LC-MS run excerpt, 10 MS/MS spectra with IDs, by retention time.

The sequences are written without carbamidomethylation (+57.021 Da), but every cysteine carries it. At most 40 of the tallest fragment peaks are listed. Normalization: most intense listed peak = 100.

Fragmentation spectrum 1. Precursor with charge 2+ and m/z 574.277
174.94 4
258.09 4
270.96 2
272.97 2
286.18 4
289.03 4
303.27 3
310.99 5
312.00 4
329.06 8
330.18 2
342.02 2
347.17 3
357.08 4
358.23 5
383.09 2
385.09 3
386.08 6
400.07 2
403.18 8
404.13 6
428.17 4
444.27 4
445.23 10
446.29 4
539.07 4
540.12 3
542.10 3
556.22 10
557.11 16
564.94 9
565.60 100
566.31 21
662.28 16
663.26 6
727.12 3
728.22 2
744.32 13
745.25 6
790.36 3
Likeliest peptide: QGSMPEDQKK
Match confidence: 0.90
Also possible: none found
Calculated mass: 1146.5339 Da
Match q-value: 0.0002
Interpreted peaks: 403.18 y3; 744.32 y6; 272.97 b3; 258.09 y2-NH3; 565.60 parent-H2O++

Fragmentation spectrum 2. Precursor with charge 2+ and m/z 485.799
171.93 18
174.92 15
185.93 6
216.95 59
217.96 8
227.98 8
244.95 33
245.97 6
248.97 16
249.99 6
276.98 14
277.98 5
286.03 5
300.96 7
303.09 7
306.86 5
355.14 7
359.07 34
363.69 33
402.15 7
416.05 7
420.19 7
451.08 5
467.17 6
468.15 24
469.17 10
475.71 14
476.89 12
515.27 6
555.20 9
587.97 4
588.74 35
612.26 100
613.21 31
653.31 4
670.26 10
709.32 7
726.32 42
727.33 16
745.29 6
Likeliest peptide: MLNPIVRK
Match confidence: 0.99
Also possible: none found
Calculated mass: 969.5794 Da
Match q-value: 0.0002
Interpreted peaks: 303.09 y2; 402.15 y3; 515.27 y4; 612.26 y5; 726.32 y6; 363.69 y6++; 420.19 y7++; 244.95 b2; 359.07 b3; 286.03 y2-NH3; 709.32 y6-NH3; 227.98 b2-NH3; 216.95 a2; 613.21 y5 isotope; 727.33 y6 isotope

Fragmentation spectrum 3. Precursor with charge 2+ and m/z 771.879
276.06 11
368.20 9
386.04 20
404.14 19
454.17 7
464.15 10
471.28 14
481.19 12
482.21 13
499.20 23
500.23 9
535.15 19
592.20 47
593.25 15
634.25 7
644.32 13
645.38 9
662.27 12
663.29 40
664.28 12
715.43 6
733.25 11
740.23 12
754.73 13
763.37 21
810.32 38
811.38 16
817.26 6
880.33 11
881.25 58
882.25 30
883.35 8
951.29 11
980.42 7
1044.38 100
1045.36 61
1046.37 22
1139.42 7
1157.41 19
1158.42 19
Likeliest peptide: LGSQIYAM(ox)AGMQTR
Match confidence: 0.99
Also possible: none found
Calculated mass: 1541.7330 Da
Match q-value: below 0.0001
Interpreted peaks: 276.06 y2; 404.14 y3; 535.15 y4; 592.20 y5; 663.29 y6; 810.32 y7; 881.25 y8; 1044.38 y9; 1157.41 y10; 386.04 b4; 499.20 b5; 662.27 b6; 733.25 b7; 880.33 b8; 951.29 b9; 368.20 b4-H2O; 481.19 b5-H2O; 482.21 b5-NH3; 644.32 b6-H2O; 471.28 a5; 634.25 a6; 980.42 a10; 500.23 b5 isotope; 593.25 y5 isotope; 664.28 y6 isotope; 811.38 y7 isotope; 882.25 y8 isotope; 1045.36 y9 isotope

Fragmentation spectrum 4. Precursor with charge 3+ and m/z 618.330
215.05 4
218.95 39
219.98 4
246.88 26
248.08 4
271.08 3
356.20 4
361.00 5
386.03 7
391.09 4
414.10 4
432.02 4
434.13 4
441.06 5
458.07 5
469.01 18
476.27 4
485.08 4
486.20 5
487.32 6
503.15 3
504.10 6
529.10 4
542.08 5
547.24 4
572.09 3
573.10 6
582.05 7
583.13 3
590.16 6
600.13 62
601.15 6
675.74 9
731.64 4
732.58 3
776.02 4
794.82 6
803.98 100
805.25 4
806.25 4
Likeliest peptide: FVGSLTSDQQKLDSLSK
Match confidence: 0.90
Also possible: none found
Calculated mass: 1851.9578 Da
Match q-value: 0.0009
Interpreted peaks: 434.13 y4; 675.74 y12++; 803.98 y15++; 246.88 b2; 391.09 b4; 504.10 b5; 486.20 b5-H2O; 218.95 a2

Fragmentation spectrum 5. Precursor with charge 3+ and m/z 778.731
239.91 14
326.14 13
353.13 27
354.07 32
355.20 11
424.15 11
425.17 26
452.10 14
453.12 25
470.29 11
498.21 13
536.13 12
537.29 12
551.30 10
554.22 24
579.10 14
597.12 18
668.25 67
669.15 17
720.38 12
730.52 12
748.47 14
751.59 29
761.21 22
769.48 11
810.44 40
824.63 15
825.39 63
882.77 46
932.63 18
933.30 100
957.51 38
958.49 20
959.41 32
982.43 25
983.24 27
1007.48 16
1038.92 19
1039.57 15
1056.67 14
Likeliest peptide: QEIVTDPLEQEVNKNVFM(ox)GK
Match confidence: 0.90
Also possible: none found
Calculated mass: 2333.1573 Da
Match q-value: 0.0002
Interpreted peaks: 498.21 y4; 597.12 y5; 825.39 y14++; 882.77 y15++; 933.30 y16++; 982.43 y17++; 1038.92 y18++; 470.29 b4; 748.47 b13++; 353.13 b3-H2O; 354.07 b3-NH3; 554.22 b5-NH3; 668.25 b6-H2O; 1007.48 b9-H2O; 355.20 b3-NH3 isotope; 669.15 b6-H2O isotope

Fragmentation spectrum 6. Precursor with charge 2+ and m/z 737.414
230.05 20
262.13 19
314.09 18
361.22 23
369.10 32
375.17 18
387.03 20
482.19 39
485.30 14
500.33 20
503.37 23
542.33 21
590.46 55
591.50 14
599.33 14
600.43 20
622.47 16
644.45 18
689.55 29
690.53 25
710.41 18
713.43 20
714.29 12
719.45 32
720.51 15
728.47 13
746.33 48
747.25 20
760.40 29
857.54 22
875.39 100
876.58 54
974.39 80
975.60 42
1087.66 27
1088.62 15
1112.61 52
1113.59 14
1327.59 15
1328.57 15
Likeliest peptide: SVAELVEGVSKLDK
Match confidence: 0.99
Also possible: none found
Calculated mass: 1472.8086 Da
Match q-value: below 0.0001
Interpreted peaks: 262.13 y2; 375.17 y3; 503.37 y4; 590.46 y5; 689.55 y6; 746.33 y7; 875.39 y8; 974.39 y9; 1087.66 y10; 644.45 y12++; 387.03 b4; 500.33 b5; 599.33 b6; 1327.59 b13; 485.30 y4-H2O; 857.54 y8-H2O; 369.10 b4-H2O; 482.19 b5-H2O; 710.41 b7-H2O; 230.05 a3; 591.50 y5 isotope; 747.25 y7 isotope; 876.58 y8 isotope; 1088.62 y10 isotope

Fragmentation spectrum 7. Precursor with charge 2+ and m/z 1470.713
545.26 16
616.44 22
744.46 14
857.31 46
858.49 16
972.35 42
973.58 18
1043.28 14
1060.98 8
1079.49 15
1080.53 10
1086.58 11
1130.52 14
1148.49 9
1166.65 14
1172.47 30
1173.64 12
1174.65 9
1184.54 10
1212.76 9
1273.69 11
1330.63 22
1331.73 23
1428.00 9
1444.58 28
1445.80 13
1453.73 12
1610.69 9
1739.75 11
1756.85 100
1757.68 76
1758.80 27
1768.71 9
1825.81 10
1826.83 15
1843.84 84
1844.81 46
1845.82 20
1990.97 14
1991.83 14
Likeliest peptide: VGTSTAGSGMTFSPSQNGTSLDLQAGLEAR
Match confidence: 0.90
Also possible: none found
Calculated mass: 2939.3931 Da
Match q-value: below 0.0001
Interpreted peaks: 545.26 y5; 616.44 y6; 744.46 y7; 857.31 y8; 972.35 y9; 1172.47 y11; 1273.69 y12; 1330.63 y13; 1444.58 y14; 1756.85 y17; 1843.84 y18; 1990.97 y19; 1212.76 y24++; 1184.54 b13; 1610.69 b17; 1768.71 b19; 1739.75 y17-NH3; 1825.81 y18-H2O; 1826.83 y18-NH3; 1079.49 b12-H2O; 1166.65 b13-H2O; 858.49 y8 isotope; 1080.53 b12-H2O isotope; 1173.64 y11 isotope; 1331.73 y13 isotope; 1757.68 y17 isotope; 1844.81 y18 isotope; 1991.83 y19 isotope

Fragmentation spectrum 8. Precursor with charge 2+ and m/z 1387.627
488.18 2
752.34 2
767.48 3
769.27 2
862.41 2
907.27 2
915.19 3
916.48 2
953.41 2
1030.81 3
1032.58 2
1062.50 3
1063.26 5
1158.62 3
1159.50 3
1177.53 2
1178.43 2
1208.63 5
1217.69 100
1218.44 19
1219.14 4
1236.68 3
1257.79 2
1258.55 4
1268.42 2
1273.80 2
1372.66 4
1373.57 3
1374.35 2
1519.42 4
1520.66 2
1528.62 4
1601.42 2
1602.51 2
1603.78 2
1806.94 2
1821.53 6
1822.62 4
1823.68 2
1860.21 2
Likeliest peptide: NLIPPTMWGYNDDVQDYTYDPEK
Match confidence: 0.99
Also possible: none found
Calculated mass: 2773.2218 Da
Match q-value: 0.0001
Interpreted peaks: 752.34 y6; 1158.62 y9; 1257.79 y10; 1372.66 y11; 1217.69 y20++; 767.48 b7; 1208.63 y20-H2O++; 1159.50 y9 isotope; 1373.57 y11 isotope

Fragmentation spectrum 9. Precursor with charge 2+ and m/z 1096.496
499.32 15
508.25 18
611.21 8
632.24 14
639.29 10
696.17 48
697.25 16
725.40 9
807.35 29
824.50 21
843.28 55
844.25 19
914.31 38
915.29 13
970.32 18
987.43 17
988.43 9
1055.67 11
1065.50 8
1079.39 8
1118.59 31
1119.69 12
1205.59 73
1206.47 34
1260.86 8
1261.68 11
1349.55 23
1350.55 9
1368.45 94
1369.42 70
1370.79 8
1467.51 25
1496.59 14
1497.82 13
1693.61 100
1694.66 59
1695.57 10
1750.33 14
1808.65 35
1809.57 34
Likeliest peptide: NVGIDPEVYSGFAFGMGM(ox)ER
Match confidence: 0.85
Also possible: NVGIDPEVYSGFAFGM(ox)GMER [0.10]
Calculated mass: 2190.9714 Da
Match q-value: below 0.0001
Interpreted peaks (top candidate): 508.25 y4; 639.29 y5; 696.17 y6; 843.28 y7; 914.31 y8; 1118.59 y10; 1205.59 y11; 1368.45 y12; 1467.51 y13; 1693.61 y15; 1808.65 y16; 499.32 b5; 824.50 b8; 987.43 b9; 1349.55 b13; 1496.59 b14; 807.35 b8-NH3; 970.32 b9-NH3; 725.40 b7 or y13-H2O++; 844.25 y7 isotope; 915.29 y8 isotope; 988.43 b9 isotope; 1119.69 y10 isotope; 1206.47 y11 isotope; 1350.55 b13 isotope; 1369.42 y12 isotope; 1694.66 y15 isotope; 1809.57 y16 isotope

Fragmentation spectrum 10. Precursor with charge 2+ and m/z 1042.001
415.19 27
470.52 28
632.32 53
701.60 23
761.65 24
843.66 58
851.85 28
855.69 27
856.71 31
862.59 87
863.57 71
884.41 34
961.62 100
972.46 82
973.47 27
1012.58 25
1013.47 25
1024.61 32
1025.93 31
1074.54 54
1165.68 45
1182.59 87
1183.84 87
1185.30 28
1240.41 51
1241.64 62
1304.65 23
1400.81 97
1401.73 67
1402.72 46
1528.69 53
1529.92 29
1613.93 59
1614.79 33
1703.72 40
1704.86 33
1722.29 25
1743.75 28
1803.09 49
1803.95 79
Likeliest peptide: VQIEPLYNQEQFDVVMM
Match confidence: 0.90
Also possible: none found
Calculated mass: 2081.9802 Da
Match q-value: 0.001
Interpreted peaks: 1613.93 y13; 470.52 b4; 843.66 b7; 1803.09 b15; 1614.79 y13 isotope

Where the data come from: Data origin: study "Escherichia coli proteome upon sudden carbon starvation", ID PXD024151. The sample comes from Escherichia coli. The study compares the proteome of Escherichia coli in exponential growth in LB with cells that were suddenly shifted to carbon-free M9 salts for 4 hours. Each condition has two biological replicates, analysed label-free. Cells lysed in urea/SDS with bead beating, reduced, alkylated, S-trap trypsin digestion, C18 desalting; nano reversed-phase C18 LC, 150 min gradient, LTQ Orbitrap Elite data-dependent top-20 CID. Sample conditions: material: cells. The digest was prepared with trypsin. Instrument used: LTQ Orbitrap Elite. Fragmentation used: CID. Fragments were measured at unit resolution, so match them within 0.5 m/z.